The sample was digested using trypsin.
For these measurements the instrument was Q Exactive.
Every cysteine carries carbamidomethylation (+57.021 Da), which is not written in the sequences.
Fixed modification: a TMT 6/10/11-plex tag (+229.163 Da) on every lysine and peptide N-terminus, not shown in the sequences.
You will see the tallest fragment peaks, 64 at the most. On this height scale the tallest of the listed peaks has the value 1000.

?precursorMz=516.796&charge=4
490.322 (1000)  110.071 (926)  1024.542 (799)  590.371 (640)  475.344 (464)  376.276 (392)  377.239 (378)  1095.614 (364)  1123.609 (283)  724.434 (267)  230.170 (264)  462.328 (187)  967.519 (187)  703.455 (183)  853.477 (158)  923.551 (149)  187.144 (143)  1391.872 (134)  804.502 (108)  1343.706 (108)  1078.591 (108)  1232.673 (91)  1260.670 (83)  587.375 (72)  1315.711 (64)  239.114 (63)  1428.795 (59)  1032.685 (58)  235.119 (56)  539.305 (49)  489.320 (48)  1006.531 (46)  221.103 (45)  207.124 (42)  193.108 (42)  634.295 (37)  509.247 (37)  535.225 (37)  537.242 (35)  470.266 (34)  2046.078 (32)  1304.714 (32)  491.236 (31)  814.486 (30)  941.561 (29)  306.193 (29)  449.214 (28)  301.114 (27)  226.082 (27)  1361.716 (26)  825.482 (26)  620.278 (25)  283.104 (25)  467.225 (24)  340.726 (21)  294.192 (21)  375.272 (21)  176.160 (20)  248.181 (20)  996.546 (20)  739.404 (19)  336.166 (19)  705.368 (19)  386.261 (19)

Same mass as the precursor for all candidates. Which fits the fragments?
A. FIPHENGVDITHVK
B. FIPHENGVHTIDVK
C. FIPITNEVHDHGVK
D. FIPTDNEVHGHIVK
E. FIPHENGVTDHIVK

Answer B: FIPHENGVHTIDVK. b and y ions with a match: 12 for A, 17 for B, 6 for C, 6 for D and 12 for E.

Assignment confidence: confident
Assignments:
110.071  Imm-H
207.124  int(PH-CO)
221.103  int(HT-H2O)
230.170  tag ion
235.119  int(PH)
239.114  int(HT)
283.104  int(ENG-H2O)
301.114  int(ENG)
376.276  y1
377.239  b1
462.328  a2
467.225  int(HTID)
475.344  y2
490.322  b2
535.225  int(PHENG)
587.375  b3
590.371  y3
634.295  int(PHENGV)
703.455  y4
724.434  b4
739.404  y11++
804.502  y5
825.482  a5
853.477  b5
923.551  y6-H2O
941.561  y6
967.519  b6
996.546  a7
1006.531  b7-H2O
1024.542  b7
1095.614  a8
1123.609  b8
1232.673  a9
1260.670  b9
1343.706  b10-H2O
1361.716  b10